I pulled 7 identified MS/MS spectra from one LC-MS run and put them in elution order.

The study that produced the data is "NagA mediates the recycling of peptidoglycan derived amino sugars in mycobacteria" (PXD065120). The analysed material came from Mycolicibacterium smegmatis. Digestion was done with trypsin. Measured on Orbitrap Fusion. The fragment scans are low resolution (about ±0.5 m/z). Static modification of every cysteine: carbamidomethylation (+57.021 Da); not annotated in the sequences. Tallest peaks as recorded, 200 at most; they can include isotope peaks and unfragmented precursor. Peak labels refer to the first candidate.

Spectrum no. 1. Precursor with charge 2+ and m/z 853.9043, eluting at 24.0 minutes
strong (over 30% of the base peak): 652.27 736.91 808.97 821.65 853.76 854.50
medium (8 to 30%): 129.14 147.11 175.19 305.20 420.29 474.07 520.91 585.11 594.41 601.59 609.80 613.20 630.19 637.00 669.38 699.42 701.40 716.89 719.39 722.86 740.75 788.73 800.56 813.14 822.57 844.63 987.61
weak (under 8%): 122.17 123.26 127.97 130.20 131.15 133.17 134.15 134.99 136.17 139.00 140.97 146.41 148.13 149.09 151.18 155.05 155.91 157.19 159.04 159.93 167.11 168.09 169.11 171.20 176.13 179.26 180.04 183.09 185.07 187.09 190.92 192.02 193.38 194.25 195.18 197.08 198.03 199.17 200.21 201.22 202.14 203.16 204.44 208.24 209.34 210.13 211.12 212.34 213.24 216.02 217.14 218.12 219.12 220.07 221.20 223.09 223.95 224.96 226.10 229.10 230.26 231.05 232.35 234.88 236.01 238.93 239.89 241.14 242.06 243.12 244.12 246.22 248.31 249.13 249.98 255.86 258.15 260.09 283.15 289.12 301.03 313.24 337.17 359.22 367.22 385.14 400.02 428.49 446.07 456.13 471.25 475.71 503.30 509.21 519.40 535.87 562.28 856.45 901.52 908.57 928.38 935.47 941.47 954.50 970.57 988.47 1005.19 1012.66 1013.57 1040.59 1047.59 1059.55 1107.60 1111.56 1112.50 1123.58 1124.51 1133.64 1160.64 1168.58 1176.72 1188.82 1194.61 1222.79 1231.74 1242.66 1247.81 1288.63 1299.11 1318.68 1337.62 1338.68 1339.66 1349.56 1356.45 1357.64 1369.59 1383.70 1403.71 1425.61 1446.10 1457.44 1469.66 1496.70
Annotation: y1 +R 175.19, y7 699.42, y8 +T 800.56, y9 +T 901.52, y11 +AS 1059.55, y12 +T 1160.64, y13 +A 1231.74, y14 +S 1318.68, y16^2+ +QE 788.73, b2 +MQ 260.09, b7 719.39, y1-H2O 157.19, y6-H2O 594.41, y10-H2O 970.57, b2-NH3 243.12, b6-H2O 630.19, b7-H2O 701.40, a5 519.40
Interpretation: MQESATASTTSTAPPAR
Probability correct: 99%
Monoisotopic mass: 1705.7941 Da
Mass error: -0.0 ppm
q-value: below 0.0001
Order not shown by the fragments: S11-A16

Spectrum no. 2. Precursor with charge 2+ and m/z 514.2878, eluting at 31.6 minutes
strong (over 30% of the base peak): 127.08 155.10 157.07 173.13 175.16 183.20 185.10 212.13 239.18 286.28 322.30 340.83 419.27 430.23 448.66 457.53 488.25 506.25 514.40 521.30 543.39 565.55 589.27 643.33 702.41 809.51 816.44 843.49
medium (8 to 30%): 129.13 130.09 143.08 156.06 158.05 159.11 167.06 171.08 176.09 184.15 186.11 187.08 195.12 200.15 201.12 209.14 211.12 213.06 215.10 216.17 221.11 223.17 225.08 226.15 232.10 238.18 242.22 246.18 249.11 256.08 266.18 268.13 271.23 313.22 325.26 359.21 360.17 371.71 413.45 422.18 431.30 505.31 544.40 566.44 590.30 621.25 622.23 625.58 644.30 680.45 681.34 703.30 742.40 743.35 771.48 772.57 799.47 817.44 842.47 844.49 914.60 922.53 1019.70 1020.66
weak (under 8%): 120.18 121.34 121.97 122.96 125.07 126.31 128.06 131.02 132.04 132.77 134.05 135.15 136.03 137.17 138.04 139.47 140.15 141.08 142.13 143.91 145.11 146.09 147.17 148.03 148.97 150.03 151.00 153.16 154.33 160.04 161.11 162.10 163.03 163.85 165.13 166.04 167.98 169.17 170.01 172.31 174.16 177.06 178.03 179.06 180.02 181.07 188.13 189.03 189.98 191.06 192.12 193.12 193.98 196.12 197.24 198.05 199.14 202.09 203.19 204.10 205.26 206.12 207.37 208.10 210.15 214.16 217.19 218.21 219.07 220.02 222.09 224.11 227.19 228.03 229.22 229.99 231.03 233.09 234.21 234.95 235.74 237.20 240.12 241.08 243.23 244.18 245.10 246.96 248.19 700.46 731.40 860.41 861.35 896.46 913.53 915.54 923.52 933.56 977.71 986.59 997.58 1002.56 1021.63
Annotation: y1 +R 175.16, y3 +PF 419.27, y4 +S 506.25, y5 +H 643.33, y6 +V 742.40, y6^2+ 371.71, y7 +T 843.49, y8 +A 914.60, b2 +LA 185.10, b3 +T 286.28, y8-H2O 896.46, b2-H2O 167.06, b3-H2O 268.13, a2 or y1-H2O 157.07, y2 or y5^2+ 322.30, precursor-H2O^2+ 505.31, F immonium 120.18, y5 M+1 644.30, y6 M+1 743.35, y7 M+1 844.49, y8 M+1 915.54
Interpretation: LATVHSPFR
Probability correct: 99%
Monoisotopic mass: 1026.5611 Da
Mass error: -0.0 ppm
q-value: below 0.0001
Order not shown by the fragments: P7-F8

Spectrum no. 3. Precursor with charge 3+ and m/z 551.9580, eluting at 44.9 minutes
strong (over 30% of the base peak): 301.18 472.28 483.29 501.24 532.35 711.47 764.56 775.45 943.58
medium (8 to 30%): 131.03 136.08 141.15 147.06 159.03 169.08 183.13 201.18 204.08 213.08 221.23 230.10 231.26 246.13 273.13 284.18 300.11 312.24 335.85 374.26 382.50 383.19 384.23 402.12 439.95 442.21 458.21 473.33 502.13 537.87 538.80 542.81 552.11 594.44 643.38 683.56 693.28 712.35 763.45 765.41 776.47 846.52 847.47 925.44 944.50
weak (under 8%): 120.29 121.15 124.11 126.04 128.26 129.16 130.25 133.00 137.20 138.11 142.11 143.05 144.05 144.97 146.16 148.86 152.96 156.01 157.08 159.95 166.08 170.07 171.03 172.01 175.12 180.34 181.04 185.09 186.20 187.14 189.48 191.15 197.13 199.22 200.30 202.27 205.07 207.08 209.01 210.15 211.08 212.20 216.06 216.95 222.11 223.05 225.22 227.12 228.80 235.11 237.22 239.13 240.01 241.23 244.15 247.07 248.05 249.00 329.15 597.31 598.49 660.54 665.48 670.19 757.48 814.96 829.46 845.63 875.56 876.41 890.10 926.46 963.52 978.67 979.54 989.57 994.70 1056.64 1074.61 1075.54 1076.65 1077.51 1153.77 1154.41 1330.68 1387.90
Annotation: y1 +K 147.06, y2 +G 204.08, y4 +GL 374.26, y6 +GT 532.35, y8 +DQ 775.45, y9 +A 846.52, y10 +P 943.58, y10^2+ 472.28, y11 +L 1056.64, b2 +HY 301.18, b3 +T 402.12, b4 +V 501.24, b6 +PL 711.47, y1-H2O 129.16, y5-NH3 458.21, y7-NH3 643.38, y9-NH3 829.46, b3-H2O 384.23, b4-H2O 483.29, a2 273.13, Y immonium 136.08, b4 M+1 502.13, y8 M+1 776.47, y9 M+1 847.47, y10 M+1 944.50
Interpretation: HYTVPLPADQGTGLGK
Probability correct: 99%
Monoisotopic mass: 1652.8522 Da
Mass error: -0.0 ppm
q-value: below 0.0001
Order not shown by the fragments: H1-Y2, D9-Q10, G11-T12, G13-L14

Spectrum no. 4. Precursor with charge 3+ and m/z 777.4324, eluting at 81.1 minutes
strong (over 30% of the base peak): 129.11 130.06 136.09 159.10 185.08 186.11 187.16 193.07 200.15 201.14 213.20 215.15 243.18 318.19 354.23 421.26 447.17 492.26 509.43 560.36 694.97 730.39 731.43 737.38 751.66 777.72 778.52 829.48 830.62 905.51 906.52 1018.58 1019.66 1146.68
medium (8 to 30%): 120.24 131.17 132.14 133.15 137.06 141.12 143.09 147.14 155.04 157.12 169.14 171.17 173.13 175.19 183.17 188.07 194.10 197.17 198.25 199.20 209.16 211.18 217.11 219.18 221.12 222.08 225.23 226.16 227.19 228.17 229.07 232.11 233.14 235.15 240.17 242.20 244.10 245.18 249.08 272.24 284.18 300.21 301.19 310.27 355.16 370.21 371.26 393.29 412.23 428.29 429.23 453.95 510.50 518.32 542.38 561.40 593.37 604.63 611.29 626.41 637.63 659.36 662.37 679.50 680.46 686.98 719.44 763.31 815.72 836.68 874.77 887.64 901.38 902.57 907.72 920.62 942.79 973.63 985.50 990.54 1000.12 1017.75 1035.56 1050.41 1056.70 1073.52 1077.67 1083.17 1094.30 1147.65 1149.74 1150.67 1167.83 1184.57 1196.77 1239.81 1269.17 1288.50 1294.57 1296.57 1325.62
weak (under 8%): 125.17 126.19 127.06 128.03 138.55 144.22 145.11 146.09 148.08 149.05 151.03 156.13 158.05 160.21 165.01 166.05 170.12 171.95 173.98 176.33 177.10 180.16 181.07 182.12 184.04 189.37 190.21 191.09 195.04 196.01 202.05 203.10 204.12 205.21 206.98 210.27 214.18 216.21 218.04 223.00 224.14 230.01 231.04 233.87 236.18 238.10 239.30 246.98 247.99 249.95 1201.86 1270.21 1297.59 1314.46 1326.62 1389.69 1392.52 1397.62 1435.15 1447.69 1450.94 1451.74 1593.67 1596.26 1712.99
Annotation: y1 +N 133.15, y3 +GK 318.19, y4 +E 447.17, y5 +L 560.36, y6 +V 659.36, y7 +A 730.39, y8 +V 829.48, y10 +NL 1056.70, y11 +Q 1184.57, b2 +VL 213.20, b3 +A 284.18, b4 +H 421.26, b4^2+ 211.18, b5 +A 492.26, b6 +T 593.37, b7 +S 680.46, b8 +G 737.38, b10 +PA 905.51, b11 +L 1018.58, b12 +Q 1146.68, b14^2+ +QN 694.97, b15^2+ +L 751.66, b17^2+ +VA 836.68, b19^2+ +VL 942.79, b21^2+ +EG 1035.56, y2-H2O 243.18, y3-H2O 300.21, b7-H2O 662.37, b8-H2O 719.44, a2 185.08, a4 393.29, y5 M+1 561.40, y7 M+1 731.43, b11 M+1 1019.66, b12 M+1 1147.65
Interpretation: VLAHATSGPALQQNLVAVLEGKN
Probability correct: 99%
Monoisotopic mass: 2329.2754 Da
Mass error: -0.0 ppm
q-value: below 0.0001
Order not shown by the fragments: V1-L2, P9-A10

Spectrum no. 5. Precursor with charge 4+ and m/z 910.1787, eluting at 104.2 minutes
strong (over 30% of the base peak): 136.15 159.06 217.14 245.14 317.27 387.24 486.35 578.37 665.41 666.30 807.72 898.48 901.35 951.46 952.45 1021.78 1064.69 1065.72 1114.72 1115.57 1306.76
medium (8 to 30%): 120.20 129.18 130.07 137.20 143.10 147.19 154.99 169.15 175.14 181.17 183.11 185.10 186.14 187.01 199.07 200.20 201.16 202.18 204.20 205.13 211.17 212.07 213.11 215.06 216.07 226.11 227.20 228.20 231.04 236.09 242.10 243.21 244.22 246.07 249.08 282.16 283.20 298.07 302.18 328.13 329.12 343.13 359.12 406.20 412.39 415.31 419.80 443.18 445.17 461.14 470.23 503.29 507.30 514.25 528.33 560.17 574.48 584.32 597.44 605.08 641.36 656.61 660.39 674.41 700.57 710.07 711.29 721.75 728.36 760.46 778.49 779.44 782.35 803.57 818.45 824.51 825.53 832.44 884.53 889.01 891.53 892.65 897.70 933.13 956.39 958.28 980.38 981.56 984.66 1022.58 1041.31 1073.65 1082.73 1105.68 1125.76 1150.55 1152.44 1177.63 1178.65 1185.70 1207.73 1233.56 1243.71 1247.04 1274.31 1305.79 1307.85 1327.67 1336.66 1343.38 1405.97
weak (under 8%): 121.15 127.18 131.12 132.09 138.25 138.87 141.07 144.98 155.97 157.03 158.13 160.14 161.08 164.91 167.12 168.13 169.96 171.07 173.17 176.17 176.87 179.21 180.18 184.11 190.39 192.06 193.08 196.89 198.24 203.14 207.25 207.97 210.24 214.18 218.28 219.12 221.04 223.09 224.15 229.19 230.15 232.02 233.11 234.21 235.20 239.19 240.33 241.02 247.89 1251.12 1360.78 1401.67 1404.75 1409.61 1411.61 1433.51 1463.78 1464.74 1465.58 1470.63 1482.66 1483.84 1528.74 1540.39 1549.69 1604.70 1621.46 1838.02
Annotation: y1 +K 147.19, y2 +G 204.20, y3 +I 317.27, y3^2+ 159.06, y9 897.70, y20^3+ 711.29, y21^2+ +P 1114.72, b2 +DE 245.14, b4 +TD 461.14, b5 +V 560.17, b6 +N 674.41, b11^2+ 578.37, b22^2+ 1152.44, y1-H2O 129.18, y1-NH3 130.07, b2-H2O 227.20, b3-H2O 328.13, b4-H2O 443.18, a2 217.14, F immonium 120.20, Y immonium 136.15
Interpretation: DETDVNPAILSALAPNADENHDFFSGSGSSYVIGK
Probability correct: 90%
Monoisotopic mass: 3636.6856 Da
Mass error: +0.0 ppm
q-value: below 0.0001
Order not shown by the fragments: D1-E2, T3-D4, P7-S11, A12-A14, N16-D22, F23-G26, S27-V32

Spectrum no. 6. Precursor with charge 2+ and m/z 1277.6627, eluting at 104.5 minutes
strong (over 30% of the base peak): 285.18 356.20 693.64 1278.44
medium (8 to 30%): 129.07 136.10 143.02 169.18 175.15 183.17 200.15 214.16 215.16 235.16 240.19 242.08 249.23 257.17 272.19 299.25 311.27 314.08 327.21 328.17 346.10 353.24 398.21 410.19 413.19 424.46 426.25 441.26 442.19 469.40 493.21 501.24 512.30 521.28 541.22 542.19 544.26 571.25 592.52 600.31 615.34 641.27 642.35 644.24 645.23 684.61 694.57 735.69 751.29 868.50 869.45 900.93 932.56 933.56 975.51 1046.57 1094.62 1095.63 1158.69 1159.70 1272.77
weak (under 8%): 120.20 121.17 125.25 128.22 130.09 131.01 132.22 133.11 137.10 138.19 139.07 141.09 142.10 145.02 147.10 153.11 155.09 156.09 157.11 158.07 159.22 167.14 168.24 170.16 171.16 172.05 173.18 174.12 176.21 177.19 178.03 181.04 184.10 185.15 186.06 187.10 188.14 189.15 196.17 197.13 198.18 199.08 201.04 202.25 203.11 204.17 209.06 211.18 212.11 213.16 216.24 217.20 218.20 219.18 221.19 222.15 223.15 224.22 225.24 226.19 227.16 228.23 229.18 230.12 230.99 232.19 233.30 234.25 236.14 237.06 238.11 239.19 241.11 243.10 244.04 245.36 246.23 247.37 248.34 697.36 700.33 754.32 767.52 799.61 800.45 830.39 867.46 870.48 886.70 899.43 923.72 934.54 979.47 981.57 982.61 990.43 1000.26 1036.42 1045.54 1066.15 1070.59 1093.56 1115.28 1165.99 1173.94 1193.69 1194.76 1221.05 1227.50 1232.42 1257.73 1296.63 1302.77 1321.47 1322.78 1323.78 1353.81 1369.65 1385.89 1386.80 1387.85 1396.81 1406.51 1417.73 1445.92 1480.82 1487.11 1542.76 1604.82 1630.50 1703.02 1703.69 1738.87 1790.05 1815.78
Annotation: y1 +R 175.15, y4 +NLV 501.24, y5 +V 600.31, y8 +GQM(+15.99) 932.56, y9 +I 1045.54, y10 +L 1158.69, y11 +V 1257.73, y12 +E 1386.80, y12^2+ 693.64, b2 +AA 143.02, b3 +A 214.16, b4 +A 285.18, b5 +A 356.20, b6 +L 469.40, b8 +GD 641.27, b15 1396.81, y1-H2O 157.11, b3-H2O 196.17, b17-H2O 1604.82, a5 328.17, a6 441.26, a4 or y2-NH3 257.17
Interpretation: AAAAALGDDPDTVEVLIGQM(+15.99)VNLVR
Probability correct: 99%
Monoisotopic mass: 2553.3109 Da
Mass error: -0.0 ppm
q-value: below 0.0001
Order not shown by the fragments: G7-D8, D9-V13, G18-M20, N22-V24

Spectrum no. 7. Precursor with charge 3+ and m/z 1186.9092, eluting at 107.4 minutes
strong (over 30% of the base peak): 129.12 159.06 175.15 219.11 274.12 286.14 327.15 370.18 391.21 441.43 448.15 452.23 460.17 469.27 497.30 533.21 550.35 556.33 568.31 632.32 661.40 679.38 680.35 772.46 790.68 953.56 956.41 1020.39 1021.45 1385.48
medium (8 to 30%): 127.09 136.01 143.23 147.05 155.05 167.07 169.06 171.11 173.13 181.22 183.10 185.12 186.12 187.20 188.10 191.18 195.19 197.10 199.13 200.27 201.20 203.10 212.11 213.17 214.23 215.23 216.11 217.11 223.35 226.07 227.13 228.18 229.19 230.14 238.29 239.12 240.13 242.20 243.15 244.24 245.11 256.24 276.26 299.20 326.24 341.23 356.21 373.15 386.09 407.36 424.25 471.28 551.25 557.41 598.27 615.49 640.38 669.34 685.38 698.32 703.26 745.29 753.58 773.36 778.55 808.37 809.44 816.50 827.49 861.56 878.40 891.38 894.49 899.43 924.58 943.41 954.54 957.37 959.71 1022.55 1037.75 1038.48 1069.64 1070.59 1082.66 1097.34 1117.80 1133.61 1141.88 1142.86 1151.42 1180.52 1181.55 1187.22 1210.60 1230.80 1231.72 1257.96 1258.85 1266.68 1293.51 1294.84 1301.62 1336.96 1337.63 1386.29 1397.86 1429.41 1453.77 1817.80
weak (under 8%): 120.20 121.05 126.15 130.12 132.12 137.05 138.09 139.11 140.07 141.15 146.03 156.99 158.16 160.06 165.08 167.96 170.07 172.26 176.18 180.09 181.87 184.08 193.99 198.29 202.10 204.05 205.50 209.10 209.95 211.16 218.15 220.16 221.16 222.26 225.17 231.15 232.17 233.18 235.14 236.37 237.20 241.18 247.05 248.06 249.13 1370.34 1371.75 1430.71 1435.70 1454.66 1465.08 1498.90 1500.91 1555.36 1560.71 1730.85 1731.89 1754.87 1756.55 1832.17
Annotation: y1 +R 175.15, y5 661.40, y7 +YE 953.56, y9 +KE 1210.60, y11 +GW 1453.77, y18^2+ 1151.42, y20^2+ +NV 1257.96, y21^2+ +A 1293.51, y22^2+ +S 1336.96, b2 +M(+15.99)A 219.11, b4 +GD 391.21, b5 +G 448.15, b7 +LA 632.32, b8 +A 703.26, b15 1371.75, y11-H2O 1435.70, b4-H2O 373.15, b8-H2O 685.38, b11-H2O 956.41, b25-H2O^2+ 1294.84, a2 191.18, a3 248.06, y6-H2O or b9-H2O 772.46, y23^2+ or b26^2+ 1385.48, Y immonium 136.01, W immonium 159.06, y7 M+1 954.54, b11-H2O M+1 957.37, y11 M+1 1454.66
Interpretation: M(+15.99)AGDGLAASPSANVLIEESIYGWKEYELELMR
Probability correct: 99%
Monoisotopic mass: 3557.7058 Da
Mass error: -0.0 ppm
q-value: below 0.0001
Order not shown by the fragments: M1-A2, G3-D4, L6-A7, S9-P10, N13-V14, I16-Y21, G22-W23, K24-E25, Y26-E27, L28-M31